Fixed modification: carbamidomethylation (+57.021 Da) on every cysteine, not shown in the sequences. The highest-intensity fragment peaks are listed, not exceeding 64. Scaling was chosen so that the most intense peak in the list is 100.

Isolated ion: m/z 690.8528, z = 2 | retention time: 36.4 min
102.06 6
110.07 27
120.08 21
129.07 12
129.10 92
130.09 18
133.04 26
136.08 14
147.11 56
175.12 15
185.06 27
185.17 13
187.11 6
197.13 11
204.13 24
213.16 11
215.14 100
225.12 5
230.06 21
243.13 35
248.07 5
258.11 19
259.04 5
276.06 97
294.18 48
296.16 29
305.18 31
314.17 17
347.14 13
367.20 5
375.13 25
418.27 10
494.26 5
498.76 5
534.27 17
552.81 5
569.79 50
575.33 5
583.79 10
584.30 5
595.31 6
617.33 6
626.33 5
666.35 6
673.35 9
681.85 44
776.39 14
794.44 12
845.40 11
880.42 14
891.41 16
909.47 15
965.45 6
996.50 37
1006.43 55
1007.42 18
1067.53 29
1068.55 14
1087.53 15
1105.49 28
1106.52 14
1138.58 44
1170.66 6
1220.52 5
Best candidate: EIAASDKATAEFK
Confidence: 0.99
Competing matches: nothing close
PTMs: none; Chemical formula: C60H97N15O22; Error: -1.6 ppm; Backbone bonds with an ion: 11 of 12; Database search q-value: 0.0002; Measured neutral mass: 1379.691 Da
Ion assignments: 147.11 y1 +K; 294.18 y2 +F; 494.26 y4 +AE; 595.31 y5 +T; 666.35 y6 +A; 794.44 y7 +K; 909.47 y8 +D; 996.50 y9 +S; 498.76 y9^2; 1067.53 y10 +A; 534.27 y10^2; 1138.58 y11 +A; 569.79 y11^2; 626.33 y12^2 +I; 243.13 b2 +EI; 314.17 b3 +A; 1087.53 b11; 129.10 y1-H2O; 130.09 y1-NH3; 617.33 y12-H2O^2; 225.12 b2-H2O; 296.16 b3-H2O; 367.20 b4-H2O; 102.06 a1; 215.14 a2; 681.85 precursor-H2O^2; 120.08 imm. F

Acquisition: Cleavage enzyme: trypsin.